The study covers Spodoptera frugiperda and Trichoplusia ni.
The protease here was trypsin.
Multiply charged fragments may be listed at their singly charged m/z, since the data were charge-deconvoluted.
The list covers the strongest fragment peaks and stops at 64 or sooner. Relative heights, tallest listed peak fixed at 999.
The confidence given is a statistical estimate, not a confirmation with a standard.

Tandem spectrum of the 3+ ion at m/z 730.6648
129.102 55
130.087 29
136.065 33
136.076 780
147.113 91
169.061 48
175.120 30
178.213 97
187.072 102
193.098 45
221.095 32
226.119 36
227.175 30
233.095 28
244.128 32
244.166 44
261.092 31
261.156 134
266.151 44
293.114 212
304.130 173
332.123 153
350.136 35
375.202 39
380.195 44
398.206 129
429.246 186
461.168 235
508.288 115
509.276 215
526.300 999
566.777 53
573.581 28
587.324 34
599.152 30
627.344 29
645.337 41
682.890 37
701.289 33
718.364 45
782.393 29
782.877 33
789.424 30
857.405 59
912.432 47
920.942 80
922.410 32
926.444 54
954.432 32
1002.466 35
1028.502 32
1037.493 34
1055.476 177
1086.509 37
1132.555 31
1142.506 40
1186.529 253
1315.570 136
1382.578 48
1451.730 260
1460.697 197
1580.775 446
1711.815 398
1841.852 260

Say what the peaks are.
129.102: y1-H2O+, 130.087: y1-NH3+, 136.076: imm. Y, 147.113: y1+, 169.061: b2-H2O+, 187.072: b2+, 193.098: int. GY-CO, 221.095: int. GY, 233.095: int. EM-CO, 244.128: y2-NH3+, 261.092: int. EM, 261.156: y2+, 266.151: int. PPA, 293.114: int. YE, 332.123: b3-H2O+, 350.136: b3+, 380.195: int. PPAN, 429.246: y4+, 461.168: b4-H2O+, 509.276: y9++, 526.300: y5+, 587.324: y10++, 627.344: y6+, 1002.466: y16++, 1382.578: b11-H2O+, 1451.730: y12+, 1580.775: y13+, 1711.815: y14+

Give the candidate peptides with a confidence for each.
EGYEMEYDRLNYTPPANK
Estimated confidence: 0.99

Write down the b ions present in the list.
b2 and b3.

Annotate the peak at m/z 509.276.
The signal at m/z 509.276 is annotated y9++: the last 9 residues (LNYTPPANK), charge 2+.